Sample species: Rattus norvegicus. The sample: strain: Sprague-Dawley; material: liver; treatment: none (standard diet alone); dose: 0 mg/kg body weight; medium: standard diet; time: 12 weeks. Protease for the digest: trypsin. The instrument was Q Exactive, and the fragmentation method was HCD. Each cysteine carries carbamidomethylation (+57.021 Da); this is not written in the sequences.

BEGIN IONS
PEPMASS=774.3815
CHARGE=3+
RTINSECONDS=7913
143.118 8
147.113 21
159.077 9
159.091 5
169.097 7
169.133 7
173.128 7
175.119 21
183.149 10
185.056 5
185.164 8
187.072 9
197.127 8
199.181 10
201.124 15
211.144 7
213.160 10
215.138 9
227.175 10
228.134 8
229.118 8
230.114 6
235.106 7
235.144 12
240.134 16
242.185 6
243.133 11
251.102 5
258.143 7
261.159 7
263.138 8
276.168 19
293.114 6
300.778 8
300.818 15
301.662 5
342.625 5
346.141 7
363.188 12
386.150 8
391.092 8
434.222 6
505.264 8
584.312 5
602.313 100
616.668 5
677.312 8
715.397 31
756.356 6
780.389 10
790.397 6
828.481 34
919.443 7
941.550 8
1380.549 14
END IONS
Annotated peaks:
147.113,y1
363.188,y3
434.222,y4
505.264,y5
602.313,y6
301.662,y6^2
715.397,y7
828.481,y8
263.138,b2
677.312,b6
790.397,b7
919.443,b8
1380.549,b12
258.143,y2-H2O
235.144,a2
159.077,internal-AS
169.097,internal-PA
183.149,internal-IP-CO
187.072,internal-EG
199.181,internal-IL-CO
201.124,internal-S[Formyl]I-CO
211.144,internal-IP
215.138,internal-LE-CO
227.175,internal-IL
229.118,internal-S[Formyl]I
230.114,internal-AAS
240.134,internal-PAA
243.133,internal-LE
293.114,internal-YE
391.092,internal-DCD
Interpretation: VYEGS[Formyl]ILEADCDILIPAASEK
Estimated probability: 75%
Other contenders: [Formyl]-VYEGSILEADCDILIPAASEK - 5%
These differ only in where the modification sits.
From protein: Glutamate dehydrogenase 1, mitochondrial (Glud1, P10860) | Neutral mass: 2320.123 Da